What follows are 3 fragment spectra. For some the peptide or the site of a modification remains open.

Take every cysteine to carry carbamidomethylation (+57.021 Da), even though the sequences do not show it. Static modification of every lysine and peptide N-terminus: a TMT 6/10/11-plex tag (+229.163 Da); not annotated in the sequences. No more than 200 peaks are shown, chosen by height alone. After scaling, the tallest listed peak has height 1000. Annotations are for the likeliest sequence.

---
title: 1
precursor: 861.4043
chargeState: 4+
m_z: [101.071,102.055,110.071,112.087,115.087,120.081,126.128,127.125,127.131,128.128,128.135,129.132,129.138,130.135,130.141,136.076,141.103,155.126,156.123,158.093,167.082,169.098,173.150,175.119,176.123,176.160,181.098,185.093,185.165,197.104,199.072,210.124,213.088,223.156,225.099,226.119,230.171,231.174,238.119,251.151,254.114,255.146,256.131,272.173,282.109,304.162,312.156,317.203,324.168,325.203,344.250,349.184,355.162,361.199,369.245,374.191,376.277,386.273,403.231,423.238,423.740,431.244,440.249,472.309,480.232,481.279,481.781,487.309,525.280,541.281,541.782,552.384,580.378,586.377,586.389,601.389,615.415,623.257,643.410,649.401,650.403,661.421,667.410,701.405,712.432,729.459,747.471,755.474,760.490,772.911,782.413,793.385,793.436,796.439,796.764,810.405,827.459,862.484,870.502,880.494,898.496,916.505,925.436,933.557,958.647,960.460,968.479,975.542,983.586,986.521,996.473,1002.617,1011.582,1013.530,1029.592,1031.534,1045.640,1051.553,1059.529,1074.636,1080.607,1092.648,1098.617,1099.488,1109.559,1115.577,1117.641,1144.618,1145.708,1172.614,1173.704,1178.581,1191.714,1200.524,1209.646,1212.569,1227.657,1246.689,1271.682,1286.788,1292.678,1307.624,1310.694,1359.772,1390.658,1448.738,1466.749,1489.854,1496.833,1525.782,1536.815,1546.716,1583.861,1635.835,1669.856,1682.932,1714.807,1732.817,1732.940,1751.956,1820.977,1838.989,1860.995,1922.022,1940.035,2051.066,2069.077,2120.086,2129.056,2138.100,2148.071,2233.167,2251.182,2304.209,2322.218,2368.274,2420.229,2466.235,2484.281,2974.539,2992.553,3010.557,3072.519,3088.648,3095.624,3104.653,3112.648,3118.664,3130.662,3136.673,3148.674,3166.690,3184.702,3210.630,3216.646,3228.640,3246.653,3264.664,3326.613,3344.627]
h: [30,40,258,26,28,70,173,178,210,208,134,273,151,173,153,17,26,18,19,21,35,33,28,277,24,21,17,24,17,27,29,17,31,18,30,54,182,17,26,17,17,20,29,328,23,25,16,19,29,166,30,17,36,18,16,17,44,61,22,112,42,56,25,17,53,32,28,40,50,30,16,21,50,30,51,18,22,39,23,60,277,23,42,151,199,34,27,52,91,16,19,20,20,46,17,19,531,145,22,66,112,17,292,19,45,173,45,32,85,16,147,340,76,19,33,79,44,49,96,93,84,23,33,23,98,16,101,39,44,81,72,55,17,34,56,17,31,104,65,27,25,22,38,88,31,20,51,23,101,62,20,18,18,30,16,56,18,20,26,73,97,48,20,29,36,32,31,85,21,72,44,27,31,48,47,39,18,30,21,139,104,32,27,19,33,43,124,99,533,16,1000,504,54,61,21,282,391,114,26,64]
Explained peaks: y1 +R at 175.119 | y2 +E at 304.162 | y3 +V at 403.231 | y4 +K at 760.490 | y6 +LE at 1002.617 | y7 +D at 1117.641 | y8 +E at 1246.689 | y9 +I at 1359.772 | y10 +H at 1496.833 | y11 +S at 1583.861 | y12 +V at 1682.932 | b1 +S at 317.203 | b3 +LR at 586.389 | b4 +G at 643.410 | b5 +S(ph) at 810.405 | b6 +D at 925.436 | b7 +A at 996.473 | b8 +L at 1109.559 | y1-NH3 at 158.093 | y13-H3PO4 at 1751.956 | y14-H3PO4 at 1838.989 | y15-H3PO4 at 1940.035 | y16-H3PO4 at 2069.077 | b5-H3PO4 at 712.432 | b5-NH3 at 793.385 | b6-H3PO4 at 827.459 | b7-H3PO4 at 898.496 | b8-H3PO4 at 1011.582 | b9-H3PO4 at 1178.581 | b10-H3PO4 at 1307.624 | a4 at 615.415 | a5 at 782.413 | a7 at 968.479 | int. VSH at 324.168 | int. EKV at 586.377 | Imm-E at 102.055 | Imm-H at 110.071 | Imm-R-NH3 at 112.087 | tag ion at 230.171 | reporter at 126.128 | reporter at 127.125 | reporter at 127.131 | reporter at 128.128 | reporter at 128.135 | reporter at 129.132 | reporter at 129.138 | reporter at 130.135 | reporter at 130.141 | y1 M+1 at 176.123 | tag ion M+1 at 231.174
Hits: {"SLRGS(ph)DALS(ph)ETSS(ph)VSHIEDLEKVER": "uncertain", "SLRGS(ph)DALSET(ph)SS(ph)VSHIEDLEKVER": "outside chance", "SLRGS(ph)DALS(ph)ETS(ph)SVSHIEDLEKVER": "outside chance", "SLRGS(ph)DALS(ph)ETSSVS(ph)HIEDLEKVER": "outside chance"}
Species: Homo sapiens

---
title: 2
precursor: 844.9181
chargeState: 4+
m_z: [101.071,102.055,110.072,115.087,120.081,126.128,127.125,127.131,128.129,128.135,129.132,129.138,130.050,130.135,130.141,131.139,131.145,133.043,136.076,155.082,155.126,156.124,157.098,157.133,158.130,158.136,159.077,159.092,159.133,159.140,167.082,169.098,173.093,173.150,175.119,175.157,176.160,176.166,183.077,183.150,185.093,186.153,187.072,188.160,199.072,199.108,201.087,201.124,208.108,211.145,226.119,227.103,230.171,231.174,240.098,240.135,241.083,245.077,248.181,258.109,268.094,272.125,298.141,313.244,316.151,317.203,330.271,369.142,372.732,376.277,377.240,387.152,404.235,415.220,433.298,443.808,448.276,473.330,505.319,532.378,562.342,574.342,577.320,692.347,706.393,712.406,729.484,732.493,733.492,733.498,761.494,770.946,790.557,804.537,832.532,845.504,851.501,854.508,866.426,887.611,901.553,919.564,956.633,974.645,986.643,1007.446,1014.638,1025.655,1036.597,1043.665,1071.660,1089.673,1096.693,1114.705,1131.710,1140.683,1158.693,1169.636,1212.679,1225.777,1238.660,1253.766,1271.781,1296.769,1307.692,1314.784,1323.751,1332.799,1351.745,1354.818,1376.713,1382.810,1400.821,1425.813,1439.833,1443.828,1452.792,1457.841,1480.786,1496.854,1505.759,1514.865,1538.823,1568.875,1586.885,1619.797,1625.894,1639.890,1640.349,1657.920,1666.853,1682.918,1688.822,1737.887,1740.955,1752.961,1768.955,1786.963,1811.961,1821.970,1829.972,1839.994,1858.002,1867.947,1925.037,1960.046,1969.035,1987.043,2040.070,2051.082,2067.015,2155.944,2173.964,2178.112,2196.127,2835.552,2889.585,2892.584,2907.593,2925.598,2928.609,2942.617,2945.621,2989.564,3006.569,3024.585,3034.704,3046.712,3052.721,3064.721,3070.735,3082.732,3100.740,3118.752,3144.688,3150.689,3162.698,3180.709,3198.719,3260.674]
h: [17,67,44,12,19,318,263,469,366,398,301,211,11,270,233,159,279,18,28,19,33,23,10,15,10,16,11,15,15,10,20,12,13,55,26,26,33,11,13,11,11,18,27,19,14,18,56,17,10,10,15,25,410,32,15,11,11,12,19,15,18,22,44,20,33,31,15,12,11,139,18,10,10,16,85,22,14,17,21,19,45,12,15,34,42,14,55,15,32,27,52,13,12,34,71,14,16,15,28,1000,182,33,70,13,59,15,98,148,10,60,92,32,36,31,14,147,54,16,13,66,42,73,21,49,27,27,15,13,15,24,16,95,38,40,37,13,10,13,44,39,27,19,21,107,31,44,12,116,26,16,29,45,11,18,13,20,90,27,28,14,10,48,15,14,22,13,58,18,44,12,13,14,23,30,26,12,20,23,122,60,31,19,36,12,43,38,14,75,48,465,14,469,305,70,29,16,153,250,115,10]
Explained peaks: y1 +K at 376.277 | y2 +G at 433.298 | y3 +K at 790.557 | y4 +P at 887.611 | b1 +S at 317.203 | b2 +S at 404.235 | b3 +K at 761.494 | b4 +A at 832.532 | b5 +S at 919.564 | b7 +LG at 1089.673 | y5-H3PO4 at 956.633 | y5-H2O at 1036.597 | b5-H2O at 901.553 | b6-H2O at 1014.638 | b7-H2O at 1071.660 | b8-H3PO4 at 1158.693 | b8-H2O at 1238.660 | b9-H3PO4 at 1271.781 | b9-H2O at 1351.745 | b10-H3PO4 at 1400.821 | b10-H2O at 1480.786 | b11-H3PO4 at 1457.841 | b12-H3PO4 at 1586.885 | b12-H2O at 1666.853 | b13-H3PO4 at 1657.920 | b13-H2O at 1737.887 | b14-H3PO4 at 1786.963 | b15-H3PO4 at 1858.002 | b16-H3PO4 at 1987.043 | b16-H2O at 2067.015 | a3 at 733.498 | a4 at 804.537 | int. GEA-H2O at 240.098 | int. GEA at 258.109 | int. AEA at 272.125 | int. EGEA at 387.152 | Imm-E at 102.055 | tag ion at 230.171 | reporter at 126.128 | reporter at 127.125 | reporter at 127.131 | reporter at 128.129 | reporter at 128.135 | reporter at 129.132 | reporter at 129.138 | reporter at 130.135 | reporter at 130.141 | reporter at 131.139 | reporter at 131.145 | tag ion M+1 at 231.174
Hits: {"SSKASLGS(ph)LEGEAEAEAS(ph)S(ph)PKGK": "outside chance", "SSKAS(ph)LGS(ph)LEGEAEAEASS(ph)PKGK": "outside chance"}

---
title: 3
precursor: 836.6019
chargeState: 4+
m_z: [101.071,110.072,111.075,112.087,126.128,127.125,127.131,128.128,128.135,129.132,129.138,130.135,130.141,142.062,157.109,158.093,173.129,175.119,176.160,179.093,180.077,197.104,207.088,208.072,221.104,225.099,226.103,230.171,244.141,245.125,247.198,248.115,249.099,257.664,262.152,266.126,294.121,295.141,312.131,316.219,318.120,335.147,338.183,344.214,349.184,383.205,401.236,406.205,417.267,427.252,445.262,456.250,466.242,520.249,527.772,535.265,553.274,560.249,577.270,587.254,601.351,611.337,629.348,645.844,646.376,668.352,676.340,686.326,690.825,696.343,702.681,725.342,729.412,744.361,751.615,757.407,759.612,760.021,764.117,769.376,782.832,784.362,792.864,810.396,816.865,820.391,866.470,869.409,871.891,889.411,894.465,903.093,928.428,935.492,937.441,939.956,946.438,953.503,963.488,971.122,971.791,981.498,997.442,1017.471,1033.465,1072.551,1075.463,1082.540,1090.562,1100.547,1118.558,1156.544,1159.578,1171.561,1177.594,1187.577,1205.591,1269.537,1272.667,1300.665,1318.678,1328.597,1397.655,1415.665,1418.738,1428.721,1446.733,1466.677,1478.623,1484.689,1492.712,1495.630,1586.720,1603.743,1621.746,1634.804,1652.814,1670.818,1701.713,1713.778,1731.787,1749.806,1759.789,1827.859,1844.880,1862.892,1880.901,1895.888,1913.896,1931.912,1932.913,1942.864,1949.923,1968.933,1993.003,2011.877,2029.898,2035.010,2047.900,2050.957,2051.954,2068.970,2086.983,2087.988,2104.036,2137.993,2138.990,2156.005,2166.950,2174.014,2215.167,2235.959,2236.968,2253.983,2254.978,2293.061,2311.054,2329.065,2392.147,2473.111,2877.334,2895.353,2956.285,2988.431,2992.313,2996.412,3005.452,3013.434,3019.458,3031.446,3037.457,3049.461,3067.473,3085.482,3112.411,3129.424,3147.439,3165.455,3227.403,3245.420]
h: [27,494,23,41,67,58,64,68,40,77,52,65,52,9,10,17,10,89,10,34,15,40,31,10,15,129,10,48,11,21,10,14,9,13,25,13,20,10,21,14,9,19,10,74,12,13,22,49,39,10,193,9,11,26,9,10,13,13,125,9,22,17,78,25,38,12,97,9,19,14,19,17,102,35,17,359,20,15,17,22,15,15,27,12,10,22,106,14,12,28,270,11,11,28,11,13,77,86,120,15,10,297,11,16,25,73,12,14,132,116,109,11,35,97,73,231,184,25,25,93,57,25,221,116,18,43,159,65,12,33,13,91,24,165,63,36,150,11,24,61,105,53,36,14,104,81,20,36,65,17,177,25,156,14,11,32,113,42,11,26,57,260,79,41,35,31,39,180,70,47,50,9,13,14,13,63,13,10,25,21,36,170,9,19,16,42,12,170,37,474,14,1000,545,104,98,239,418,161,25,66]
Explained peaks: y1 +R at 175.119 | y2 +S at 262.152 | y3 +S at 349.184 | y4 +G at 406.205 | y5 +N at 520.249 | y6 +G at 577.270 | y7 +V at 676.340 | b1 +N at 344.214 | b2 +T at 445.262 | b4 +PS at 629.348 | b5 +Q at 757.407 | b6 +H at 894.465 | b7 +S at 981.498 | b8 +H at 1118.558 | b9 +S at 1205.591 | b10 +I at 1318.678 | b11 +Q at 1446.733 | y1-H2O at 157.109 | y1-NH3 at 158.093 | y2-H2O at 244.141 | y2-NH3 at 245.125 | y6-NH3 at 560.249 | y10-H3PO4 at 889.411 | y11-H3PO4 at 946.438 | y13-H3PO4 at 1269.537 | y15-H3PO4 at 1495.630 | b2-H2O at 427.252 | b4-H2O at 611.337 | b7-H2O at 963.488 | b8-H2O at 1100.547 | b9-H2O at 1187.577 | b10-H2O at 1300.665 | b11-H2O at 1428.721 | b13-H3PO4 at 1652.814 | b15-H3PO4++ at 939.956 | b16-H3PO4 at 2035.010 | a1 at 316.219 | a2 at 417.267 | a4 at 601.351 | a5 at 729.412 | a6 at 866.470 | a7 at 953.503 | a8 at 1090.562 | a9 at 1177.594 | a11 at 1418.738 | int. SHS-H2O at 294.121 | int. SHS at 312.131 | int. HSI at 338.183 | int. PER at 383.205 | int. HSIQ at 466.242 | Imm-Q at 101.071 | Imm-H at 110.072 | Imm-R-NH3 at 112.087 | tag ion at 230.171 | reporter at 126.128 | reporter at 127.125 | reporter at 127.131 | reporter at 128.128 | reporter at 128.135 | reporter at 129.132 | reporter at 129.138 | reporter at 130.135 | reporter at 130.141 | Imm-H M+1 at 111.075
Hits: {"NTPSQHSHSIQHS(ph)PERS(ph)GSGS(ph)VGNGSSR": "favoured", "NTPSQHSHSIQHS(ph)PERS(ph)GS(ph)GSVGNGSSR": "outside chance"}
Species: Homo sapiens

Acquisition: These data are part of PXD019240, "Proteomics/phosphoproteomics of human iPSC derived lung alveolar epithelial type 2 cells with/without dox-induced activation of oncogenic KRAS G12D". The sample analysed here came from Homo sapiens. Proteins were cut into peptides with trypsin. Mass spectrometer used: Q Exactive HF-X. The software merged each recognised isotope cluster into one peak at charge 1.